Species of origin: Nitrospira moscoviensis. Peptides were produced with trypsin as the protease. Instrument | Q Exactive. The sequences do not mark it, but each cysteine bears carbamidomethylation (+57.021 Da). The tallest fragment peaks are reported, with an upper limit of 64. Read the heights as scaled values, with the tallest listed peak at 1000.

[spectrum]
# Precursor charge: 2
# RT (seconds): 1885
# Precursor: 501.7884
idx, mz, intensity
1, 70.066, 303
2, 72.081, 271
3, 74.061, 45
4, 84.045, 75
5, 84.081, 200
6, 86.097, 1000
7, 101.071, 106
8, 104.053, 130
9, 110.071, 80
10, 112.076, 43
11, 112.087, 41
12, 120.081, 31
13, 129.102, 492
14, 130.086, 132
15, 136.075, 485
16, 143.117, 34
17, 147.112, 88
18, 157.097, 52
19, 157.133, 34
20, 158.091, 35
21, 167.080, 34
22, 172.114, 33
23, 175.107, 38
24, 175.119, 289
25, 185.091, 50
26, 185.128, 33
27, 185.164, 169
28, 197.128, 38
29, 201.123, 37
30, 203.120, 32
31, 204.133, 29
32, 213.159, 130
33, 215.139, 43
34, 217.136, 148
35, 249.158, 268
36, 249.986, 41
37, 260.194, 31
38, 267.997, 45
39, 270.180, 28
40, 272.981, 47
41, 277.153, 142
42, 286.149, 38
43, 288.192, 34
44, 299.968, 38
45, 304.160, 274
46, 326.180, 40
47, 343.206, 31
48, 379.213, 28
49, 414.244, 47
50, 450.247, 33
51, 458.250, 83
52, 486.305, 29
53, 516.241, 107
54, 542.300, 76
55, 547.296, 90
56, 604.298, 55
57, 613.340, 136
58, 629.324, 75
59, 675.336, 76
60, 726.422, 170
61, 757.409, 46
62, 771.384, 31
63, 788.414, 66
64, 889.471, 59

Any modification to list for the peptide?
No modifications to list.

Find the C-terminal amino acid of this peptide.
Arginine [R].

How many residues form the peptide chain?
9 residues in total.

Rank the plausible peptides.
IYLAQAPAR
Match probability: 99%

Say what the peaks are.
70.07: imm. P
84.05: imm. Q-NH3
86.10: imm. L/I
101.07: imm. Q
112.09: imm. R-NH3
136.08: imm. Y
157.13: int LA-CO
158.09: y1-NH3
175.12: y1
185.13: int LA
249.16: a2
277.15: b2
326.18: y3-NH3
343.21: y3
414.24: y4
542.30: y5
613.34: y6
726.42: y7

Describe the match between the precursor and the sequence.
The expected m/z is 501.7902, making the error -3.6 ppm.

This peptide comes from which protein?
Putative Vitamin B12 import system, periplasmic binding protein BtuF (NITMOv2_1827, A0A0K2GCB6), residues 31 to 39.

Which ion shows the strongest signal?
Ion: imm. L/I. m/z: 86.097. Corresponds to the immonium ion of leucine or isoleucine.